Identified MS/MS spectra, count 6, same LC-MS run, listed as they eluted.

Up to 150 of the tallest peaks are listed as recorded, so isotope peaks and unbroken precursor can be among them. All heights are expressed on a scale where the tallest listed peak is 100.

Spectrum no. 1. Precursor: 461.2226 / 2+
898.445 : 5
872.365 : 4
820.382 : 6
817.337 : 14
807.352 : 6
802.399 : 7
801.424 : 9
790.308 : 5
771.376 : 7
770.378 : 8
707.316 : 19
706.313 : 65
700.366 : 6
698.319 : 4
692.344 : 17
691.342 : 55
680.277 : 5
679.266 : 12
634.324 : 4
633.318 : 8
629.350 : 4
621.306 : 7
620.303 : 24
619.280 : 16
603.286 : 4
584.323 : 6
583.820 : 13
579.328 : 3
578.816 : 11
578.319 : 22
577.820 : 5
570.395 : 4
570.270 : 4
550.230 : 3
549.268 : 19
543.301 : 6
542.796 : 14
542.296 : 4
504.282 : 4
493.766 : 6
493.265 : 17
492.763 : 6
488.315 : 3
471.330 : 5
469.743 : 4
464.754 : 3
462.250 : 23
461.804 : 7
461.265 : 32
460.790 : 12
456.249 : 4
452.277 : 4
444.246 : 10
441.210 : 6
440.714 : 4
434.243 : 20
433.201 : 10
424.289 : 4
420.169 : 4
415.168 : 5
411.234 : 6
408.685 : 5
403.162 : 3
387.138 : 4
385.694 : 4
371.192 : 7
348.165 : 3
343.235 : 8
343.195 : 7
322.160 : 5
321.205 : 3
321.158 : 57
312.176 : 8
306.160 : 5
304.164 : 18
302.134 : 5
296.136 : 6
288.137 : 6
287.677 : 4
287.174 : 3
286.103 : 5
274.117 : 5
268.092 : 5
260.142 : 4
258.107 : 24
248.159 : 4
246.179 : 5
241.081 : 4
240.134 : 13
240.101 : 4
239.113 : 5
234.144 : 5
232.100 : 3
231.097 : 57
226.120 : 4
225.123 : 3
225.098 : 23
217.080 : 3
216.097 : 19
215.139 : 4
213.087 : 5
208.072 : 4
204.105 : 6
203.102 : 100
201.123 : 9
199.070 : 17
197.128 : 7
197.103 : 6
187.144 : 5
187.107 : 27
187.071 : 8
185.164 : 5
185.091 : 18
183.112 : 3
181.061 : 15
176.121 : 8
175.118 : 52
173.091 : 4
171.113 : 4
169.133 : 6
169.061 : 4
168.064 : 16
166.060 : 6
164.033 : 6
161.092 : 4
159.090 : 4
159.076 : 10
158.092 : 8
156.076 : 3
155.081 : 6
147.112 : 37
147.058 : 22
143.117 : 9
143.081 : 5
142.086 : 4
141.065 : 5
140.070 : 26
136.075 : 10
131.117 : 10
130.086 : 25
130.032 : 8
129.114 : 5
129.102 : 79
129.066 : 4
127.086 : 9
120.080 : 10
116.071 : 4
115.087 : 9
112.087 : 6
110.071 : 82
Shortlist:
- TEAADLC[+71.0371]K	high, 90%
Peaks accounted for: {"147.112": "y1", "321.158": "y2", "434.243": "y3", "549.268": "y4", "620.303": "y5", "691.342": "y6", "820.382": "y7", "231.097": "b2", "302.134": "b3", "129.102": "y1-H2O", "130.086": "y1-NH3", "213.087": "b2-H2O", "203.102": "a2", "258.107": "int(AAD)", "371.192": "int(AADL)", "403.162": "int(DLC[+71.0371])", "204.105": "a2 iso1", "232.100": "b2 iso1", "322.160": "y2 iso1", "621.306": "y5 iso1", "692.344": "y6 iso1"}

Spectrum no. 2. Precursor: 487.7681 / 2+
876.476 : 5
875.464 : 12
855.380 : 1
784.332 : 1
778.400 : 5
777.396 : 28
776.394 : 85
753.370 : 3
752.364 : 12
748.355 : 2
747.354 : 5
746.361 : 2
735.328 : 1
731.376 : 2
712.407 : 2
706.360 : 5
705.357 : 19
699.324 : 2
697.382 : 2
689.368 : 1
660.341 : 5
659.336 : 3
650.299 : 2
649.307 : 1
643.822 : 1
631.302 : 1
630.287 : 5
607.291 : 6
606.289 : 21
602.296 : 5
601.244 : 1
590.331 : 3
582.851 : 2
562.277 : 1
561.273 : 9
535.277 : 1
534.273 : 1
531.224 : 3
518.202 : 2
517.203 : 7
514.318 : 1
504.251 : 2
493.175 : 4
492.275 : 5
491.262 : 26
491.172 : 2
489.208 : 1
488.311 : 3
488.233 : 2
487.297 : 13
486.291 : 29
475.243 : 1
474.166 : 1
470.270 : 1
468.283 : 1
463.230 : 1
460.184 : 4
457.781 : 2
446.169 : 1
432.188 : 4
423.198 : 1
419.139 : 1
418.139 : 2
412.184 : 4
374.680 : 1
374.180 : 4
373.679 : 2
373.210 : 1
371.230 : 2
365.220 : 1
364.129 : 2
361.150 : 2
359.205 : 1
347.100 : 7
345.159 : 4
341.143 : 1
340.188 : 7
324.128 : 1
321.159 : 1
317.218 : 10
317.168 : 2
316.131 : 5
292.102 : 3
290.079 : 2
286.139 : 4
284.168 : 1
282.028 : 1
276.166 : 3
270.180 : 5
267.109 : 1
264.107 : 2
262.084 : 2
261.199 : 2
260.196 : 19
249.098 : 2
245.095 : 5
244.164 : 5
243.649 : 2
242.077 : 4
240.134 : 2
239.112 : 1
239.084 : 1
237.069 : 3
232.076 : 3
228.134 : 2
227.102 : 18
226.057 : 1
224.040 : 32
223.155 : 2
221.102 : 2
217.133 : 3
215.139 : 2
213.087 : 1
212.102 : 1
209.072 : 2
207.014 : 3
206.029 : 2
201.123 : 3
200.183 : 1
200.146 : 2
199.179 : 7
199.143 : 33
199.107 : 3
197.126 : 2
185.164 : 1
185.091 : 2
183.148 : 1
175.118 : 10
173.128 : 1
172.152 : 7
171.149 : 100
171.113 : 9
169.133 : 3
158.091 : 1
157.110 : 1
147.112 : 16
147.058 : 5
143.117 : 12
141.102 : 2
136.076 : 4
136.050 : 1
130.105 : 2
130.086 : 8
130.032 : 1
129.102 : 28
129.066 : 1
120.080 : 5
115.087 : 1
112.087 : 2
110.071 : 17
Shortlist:
- VVAVDC[+71.0371]GIK	high, 90%
Peaks accounted for: {"147.112": "y1", "260.196": "y2", "317.218": "y3", "491.262": "y4", "606.289": "y5", "705.357": "y6", "776.394": "y7", "875.464": "y8", "199.143": "b2", "270.180": "b3", "129.102": "y1-H2O", "130.086": "y1-NH3", "171.149": "a2", "143.117": "int(VA-CO)", "171.113": "int(VA)", "232.076": "int(C[+71.0371]G)", "262.084": "int(DC[+71.0371]-CO)", "286.139": "int(AVD)", "290.079": "int(DC[+71.0371])", "345.159": "int(C[+71.0371]GI)", "347.100": "int(DC[+71.0371]G)", "446.169": "int(VDC[+71.0371]G)", "460.184": "int(AVDC[+71.0371])", "130.105": "y1-H2O iso1", "172.152": "a2 iso1", "200.146": "b2 iso1", "261.199": "y2 iso1", "607.291": "y5 iso1", "706.360": "y6 iso1", "777.396": "y7 iso1", "778.400": "y7 iso2"}

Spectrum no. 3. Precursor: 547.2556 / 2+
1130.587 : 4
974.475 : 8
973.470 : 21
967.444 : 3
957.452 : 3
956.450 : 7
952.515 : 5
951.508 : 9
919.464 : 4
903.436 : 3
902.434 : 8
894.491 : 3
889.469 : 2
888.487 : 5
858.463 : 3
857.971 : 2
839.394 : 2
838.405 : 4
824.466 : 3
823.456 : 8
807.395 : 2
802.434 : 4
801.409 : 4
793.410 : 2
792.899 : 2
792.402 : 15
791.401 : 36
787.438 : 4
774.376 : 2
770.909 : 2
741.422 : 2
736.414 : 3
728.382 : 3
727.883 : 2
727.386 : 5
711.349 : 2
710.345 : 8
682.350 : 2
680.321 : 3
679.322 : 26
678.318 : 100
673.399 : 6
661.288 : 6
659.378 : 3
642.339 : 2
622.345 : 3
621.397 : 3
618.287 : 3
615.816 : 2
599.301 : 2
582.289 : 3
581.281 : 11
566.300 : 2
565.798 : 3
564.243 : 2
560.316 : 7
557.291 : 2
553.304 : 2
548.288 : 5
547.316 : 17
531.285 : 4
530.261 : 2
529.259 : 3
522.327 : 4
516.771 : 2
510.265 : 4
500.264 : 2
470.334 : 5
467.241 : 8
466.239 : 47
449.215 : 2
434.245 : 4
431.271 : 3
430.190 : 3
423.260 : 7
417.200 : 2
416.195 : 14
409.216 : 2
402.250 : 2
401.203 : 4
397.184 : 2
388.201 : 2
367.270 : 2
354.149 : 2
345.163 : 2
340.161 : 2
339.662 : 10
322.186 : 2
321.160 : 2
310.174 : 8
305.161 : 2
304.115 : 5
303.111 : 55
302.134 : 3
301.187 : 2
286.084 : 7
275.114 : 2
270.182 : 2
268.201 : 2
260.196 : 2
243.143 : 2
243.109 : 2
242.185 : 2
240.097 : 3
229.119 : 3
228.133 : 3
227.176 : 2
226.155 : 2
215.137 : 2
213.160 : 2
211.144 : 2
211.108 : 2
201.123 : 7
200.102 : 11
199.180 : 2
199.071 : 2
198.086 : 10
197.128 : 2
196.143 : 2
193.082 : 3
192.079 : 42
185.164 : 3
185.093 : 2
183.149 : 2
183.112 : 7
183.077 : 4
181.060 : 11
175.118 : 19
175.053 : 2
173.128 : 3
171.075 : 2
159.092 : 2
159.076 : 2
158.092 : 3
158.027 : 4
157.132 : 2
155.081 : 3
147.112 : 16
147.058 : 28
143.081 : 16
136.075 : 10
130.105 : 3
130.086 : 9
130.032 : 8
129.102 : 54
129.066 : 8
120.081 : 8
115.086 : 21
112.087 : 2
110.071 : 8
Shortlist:
- C[+71.0371]QLPDGSFR	high, 90%
Peaks accounted for: {"175.118": "y1", "322.186": "y2", "409.216": "y3", "466.239": "y4", "678.318": "y6", "339.662": "y6++", "791.401": "y7", "919.464": "y8", "303.111": "b2", "416.195": "b3", "158.092": "y1-NH3", "305.161": "y2-NH3", "449.215": "y4-NH3", "564.243": "y5-NH3", "661.288": "y6-NH3", "774.376": "y7-NH3", "902.434": "y8-NH3", "286.084": "b2-NH3", "147.058": "a1", "275.114": "a2", "388.201": "a3", "183.149": "int(LP-CO)", "211.144": "int(LP)", "112.087": "immonium R-NH3", "120.081": "immonium F", "304.115": "b2 iso1", "340.161": "y6++ iso1", "417.200": "b3 iso1", "467.241": "y4 iso1", "679.322": "y6 iso1", "680.321": "y6 iso2", "792.402": "y7 iso1", "793.410": "y7 iso2", "903.436": "y8-NH3 iso1"}

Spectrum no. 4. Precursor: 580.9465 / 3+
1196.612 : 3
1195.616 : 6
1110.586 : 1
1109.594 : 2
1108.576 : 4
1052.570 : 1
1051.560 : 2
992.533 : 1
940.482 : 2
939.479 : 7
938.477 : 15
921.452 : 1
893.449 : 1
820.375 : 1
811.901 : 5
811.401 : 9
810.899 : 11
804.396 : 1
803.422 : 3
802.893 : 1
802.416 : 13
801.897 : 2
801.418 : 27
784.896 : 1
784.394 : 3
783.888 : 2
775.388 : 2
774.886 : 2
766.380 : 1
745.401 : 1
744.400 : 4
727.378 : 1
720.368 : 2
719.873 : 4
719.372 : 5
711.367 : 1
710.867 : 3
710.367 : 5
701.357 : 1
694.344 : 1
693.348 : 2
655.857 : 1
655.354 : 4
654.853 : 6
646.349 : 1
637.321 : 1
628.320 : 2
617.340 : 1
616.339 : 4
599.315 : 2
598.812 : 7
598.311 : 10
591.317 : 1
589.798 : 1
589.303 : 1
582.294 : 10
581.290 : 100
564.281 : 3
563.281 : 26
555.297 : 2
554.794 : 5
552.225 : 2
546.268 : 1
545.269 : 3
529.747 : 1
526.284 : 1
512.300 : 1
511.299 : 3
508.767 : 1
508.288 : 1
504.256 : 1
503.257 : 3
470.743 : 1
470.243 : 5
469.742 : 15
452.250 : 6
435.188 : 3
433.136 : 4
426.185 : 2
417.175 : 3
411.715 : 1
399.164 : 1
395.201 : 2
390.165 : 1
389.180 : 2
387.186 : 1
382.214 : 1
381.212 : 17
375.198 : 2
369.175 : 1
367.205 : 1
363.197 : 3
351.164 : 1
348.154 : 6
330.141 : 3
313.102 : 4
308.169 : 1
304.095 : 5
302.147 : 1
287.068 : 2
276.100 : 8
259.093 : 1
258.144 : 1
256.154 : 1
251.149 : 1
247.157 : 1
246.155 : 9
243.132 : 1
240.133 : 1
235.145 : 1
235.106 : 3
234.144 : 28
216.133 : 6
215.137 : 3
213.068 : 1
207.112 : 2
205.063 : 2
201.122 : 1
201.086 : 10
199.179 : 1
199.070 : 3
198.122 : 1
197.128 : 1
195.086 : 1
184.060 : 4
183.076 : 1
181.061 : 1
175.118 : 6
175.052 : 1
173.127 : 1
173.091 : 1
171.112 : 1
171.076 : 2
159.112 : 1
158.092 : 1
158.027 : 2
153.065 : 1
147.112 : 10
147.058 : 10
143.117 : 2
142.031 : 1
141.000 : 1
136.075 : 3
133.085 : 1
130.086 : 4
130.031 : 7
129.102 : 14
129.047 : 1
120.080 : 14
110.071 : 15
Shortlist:
- C[+71.0371]EELSGLHGQLQEAR	high, 90%
Peaks accounted for: {"175.118": "y1", "246.155": "y2", "375.198": "y3", "503.257": "y4", "616.339": "y5", "744.400": "y6", "801.418": "y7", "938.477": "y8", "469.742": "y8++", "1051.560": "y9", "526.284": "y9++", "1108.576": "y10", "554.794": "y10++", "1195.616": "y11", "598.311": "y11++", "654.853": "y12++", "719.372": "y13++", "783.888": "y14++", "304.095": "b2", "433.136": "b3", "158.092": "y1-NH3", "727.378": "y6-NH3", "784.394": "y7-NH3", "921.452": "y8-NH3", "589.303": "y11-H2O++", "589.798": "y11-NH3++", "710.367": "y13-H2O++", "774.886": "y14-H2O++", "147.058": "a1", "276.100": "a2", "143.117": "int(GL-CO)", "171.112": "int(GL)", "173.091": "int(EA-CO)", "173.127": "int(LS-CO)", "183.076": "int(EA-H2O)", "195.086": "int(HG)", "201.086": "int(EA)", "201.122": "int(LS)", "215.137": "int(EL-CO)", "240.133": "int(LSG-H2O)", "243.132": "int(EL)", "251.149": "int(LH)", "258.144": "int(LSG)", "259.093": "int(EE)", "308.169": "int(GLH)", "387.186": "int(ELSG)", "395.201": "int(SGLH)", "110.071": "immonium H", "247.157": "y2 iso1", "470.243": "y8++ iso1", "470.743": "y8++ iso2", "504.256": "y4 iso1", "555.297": "y10++ iso1", "598.812": "y11++ iso1", "599.315": "y11++ iso2", "617.340": "y5 iso1", "655.354": "y12++ iso1", "655.857": "y12++ iso2", "710.867": "y13-H2O++ iso1", "711.367": "y13-H2O++ iso2", "719.873": "y13++ iso1", "720.368": "y13++ iso2", "745.401": "y6 iso1", "775.388": "y14-H2O++ iso1", "802.416": "y7 iso1", "803.422": "y7 iso2", "939.479": "y8 iso1", "940.482": "y8 iso2", "1052.570": "y9 iso1", "1196.612": "y11 iso1"}

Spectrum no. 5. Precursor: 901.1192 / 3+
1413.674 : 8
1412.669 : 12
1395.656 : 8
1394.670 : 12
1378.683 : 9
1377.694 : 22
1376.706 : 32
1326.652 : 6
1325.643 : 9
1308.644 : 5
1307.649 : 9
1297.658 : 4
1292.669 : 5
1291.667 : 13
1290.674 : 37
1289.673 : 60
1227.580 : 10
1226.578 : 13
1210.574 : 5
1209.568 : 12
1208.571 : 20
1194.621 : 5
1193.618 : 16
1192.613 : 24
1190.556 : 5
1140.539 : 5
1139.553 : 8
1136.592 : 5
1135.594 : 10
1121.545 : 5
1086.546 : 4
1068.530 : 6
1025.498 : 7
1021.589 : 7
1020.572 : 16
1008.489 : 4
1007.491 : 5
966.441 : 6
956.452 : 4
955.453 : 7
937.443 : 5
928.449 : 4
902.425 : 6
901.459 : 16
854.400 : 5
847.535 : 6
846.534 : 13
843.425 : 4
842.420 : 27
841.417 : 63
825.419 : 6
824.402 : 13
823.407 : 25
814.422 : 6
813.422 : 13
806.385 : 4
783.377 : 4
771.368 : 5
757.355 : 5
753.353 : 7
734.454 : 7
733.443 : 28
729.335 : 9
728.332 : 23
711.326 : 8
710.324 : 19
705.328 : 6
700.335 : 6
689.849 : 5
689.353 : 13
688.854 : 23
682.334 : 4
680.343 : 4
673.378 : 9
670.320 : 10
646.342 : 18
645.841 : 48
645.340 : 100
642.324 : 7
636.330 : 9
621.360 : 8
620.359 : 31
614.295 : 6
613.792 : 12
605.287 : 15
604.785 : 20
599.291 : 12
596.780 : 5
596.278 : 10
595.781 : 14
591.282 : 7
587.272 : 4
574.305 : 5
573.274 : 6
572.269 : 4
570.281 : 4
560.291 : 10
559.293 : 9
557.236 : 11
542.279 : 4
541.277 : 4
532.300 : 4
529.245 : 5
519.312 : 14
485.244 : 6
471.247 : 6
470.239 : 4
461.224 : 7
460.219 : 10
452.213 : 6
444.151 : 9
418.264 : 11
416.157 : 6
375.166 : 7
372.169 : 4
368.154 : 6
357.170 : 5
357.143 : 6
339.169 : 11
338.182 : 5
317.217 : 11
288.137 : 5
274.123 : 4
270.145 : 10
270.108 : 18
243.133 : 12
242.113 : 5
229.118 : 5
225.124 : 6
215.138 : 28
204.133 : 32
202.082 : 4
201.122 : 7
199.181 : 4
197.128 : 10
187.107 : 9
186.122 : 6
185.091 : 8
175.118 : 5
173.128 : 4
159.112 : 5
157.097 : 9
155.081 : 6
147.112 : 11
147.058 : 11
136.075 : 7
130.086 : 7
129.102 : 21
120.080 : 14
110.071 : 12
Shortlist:
- ELNFSHLPSNSVSPGDC[+71.0371]LLTTTLGK	high, 90%
Peaks accounted for: {"147.112": "y1", "204.133": "y2", "317.217": "y3", "159.112": "y3++", "418.264": "y4", "519.312": "y5", "620.359": "y6", "733.443": "y7", "846.534": "y8", "1020.572": "y9", "1135.594": "y10", "1192.613": "y11", "1289.673": "y12", "645.340": "y12++", "1376.706": "y13", "688.854": "y13++", "243.133": "b2", "728.332": "b6", "841.417": "b7", "1025.498": "b9", "1139.553": "b10", "570.281": "b10++", "1226.578": "b11", "613.792": "b11++", "1325.643": "b12", "1412.669": "b13", "129.102": "y1-H2O", "130.086": "y1-NH3", "186.122": "y2-H2O", "187.107": "y2-NH3", "201.122": "y4-NH3++", "559.293": "y10-H2O++", "636.330": "y12-H2O++", "680.343": "y13-NH3++", "225.124": "b2-H2O", "339.169": "b3-H2O", "710.324": "b6-H2O", "823.407": "b7-H2O", "1007.491": "b9-H2O", "1208.571": "b11-H2O", "604.785": "b11-H2O++", "1394.670": "b13-H2O", "1395.656": "b13-NH3", "215.138": "a2", "700.335": "a6", "813.422": "a7", "1297.658": "a12", "155.081": "int(PG)", "157.097": "int(PS-CO)", "185.091": "int(PS)", "202.082": "int(SN)", "242.113": "int(SPG)", "270.108": "int(PGD)", "288.137": "int(C[+71.0371]L)", "338.182": "int(SHL)", "444.151": "int(PGDC[+71.0371])", "557.236": "int(PGDC[+71.0371]L)", "572.269": "int(PSNSVS)", "670.320": "int(PGDC[+71.0371]LL)", "110.071": "immonium H", "120.080": "immonium F", "605.287": "b11-H2O++ iso1", "614.295": "b11++ iso1", "621.360": "y6 iso1", "645.841": "y12++ iso1", "646.342": "y12++ iso2", "689.353": "y13++ iso1", "689.849": "y13++ iso2", "711.326": "b6-H2O iso1", "729.335": "b6 iso1", "814.422": "a7 iso1", "842.420": "b7 iso1", "843.425": "b7 iso2", "847.535": "y8 iso1", "1008.489": "b9-H2O iso1", "1136.592": "y10 iso1", "1193.618": "y11 iso1", "1194.621": "y11 iso2", "1209.568": "b11-H2O iso1", "1210.574": "b11-H2O iso2", "1227.580": "b11 iso1", "1290.674": "y12 iso1", "1291.667": "y12 iso2", "1292.669": "y12 iso3", "1326.652": "b12 iso1", "1413.674": "b13 iso1"}

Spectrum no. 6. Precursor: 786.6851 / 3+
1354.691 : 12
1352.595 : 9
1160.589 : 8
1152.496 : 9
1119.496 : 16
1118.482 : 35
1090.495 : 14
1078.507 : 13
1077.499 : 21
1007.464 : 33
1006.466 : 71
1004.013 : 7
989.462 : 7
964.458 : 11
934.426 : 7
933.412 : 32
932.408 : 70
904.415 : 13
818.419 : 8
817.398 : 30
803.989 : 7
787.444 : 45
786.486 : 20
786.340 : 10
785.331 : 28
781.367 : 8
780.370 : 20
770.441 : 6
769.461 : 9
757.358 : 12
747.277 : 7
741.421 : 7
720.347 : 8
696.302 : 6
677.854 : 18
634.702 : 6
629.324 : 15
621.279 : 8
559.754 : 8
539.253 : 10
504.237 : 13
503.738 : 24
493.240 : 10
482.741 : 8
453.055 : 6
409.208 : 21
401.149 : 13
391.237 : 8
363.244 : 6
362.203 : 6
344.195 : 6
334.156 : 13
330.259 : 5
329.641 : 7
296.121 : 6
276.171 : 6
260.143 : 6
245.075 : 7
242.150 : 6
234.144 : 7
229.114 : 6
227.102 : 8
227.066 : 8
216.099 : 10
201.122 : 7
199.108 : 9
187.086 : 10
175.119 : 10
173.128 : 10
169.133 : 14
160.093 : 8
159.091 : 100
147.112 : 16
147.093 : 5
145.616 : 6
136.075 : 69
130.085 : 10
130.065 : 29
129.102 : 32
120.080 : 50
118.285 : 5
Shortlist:
- DDRDSPVFWYAPEC[+71.0371]LMQSK	high, 90%
Peaks accounted for: {"147.112": "y1", "234.144": "y2", "362.203": "y3", "493.240": "y4", "780.370": "y6", "1006.466": "y8", "503.738": "y8++", "1077.499": "y9", "539.253": "y9++", "932.408": "b8", "1118.482": "b9", "559.754": "b9++", "1352.595": "b11", "129.102": "y1-H2O", "130.085": "y1-NH3", "344.195": "y3-H2O", "904.415": "a8", "1090.495": "a9", "199.108": "int(PE-CO)", "216.099": "int(QS)", "227.102": "int(PE)", "334.156": "int(FW)", "401.149": "int(PEC[+71.0371])", "120.080": "immonium F", "136.075": "immonium Y", "159.091": "immonium W", "160.093": "immonium W iso1", "504.237": "y8++ iso1", "781.367": "y6 iso1", "933.412": "b8 iso1", "1007.464": "y8 iso1", "1078.507": "y9 iso1"}

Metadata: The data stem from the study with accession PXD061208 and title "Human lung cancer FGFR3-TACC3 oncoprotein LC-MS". Source species: Homo sapiens. Recorded for this sample: strain: A549; material: cell lysate immunoprecipitate; genotype: FGFR3 overexpression; extract: anti-FLAG immunoprecipitation. The digesting enzyme was trypsin. The spectra come from Orbitrap Exploris 480, and fragmentation was by HCD.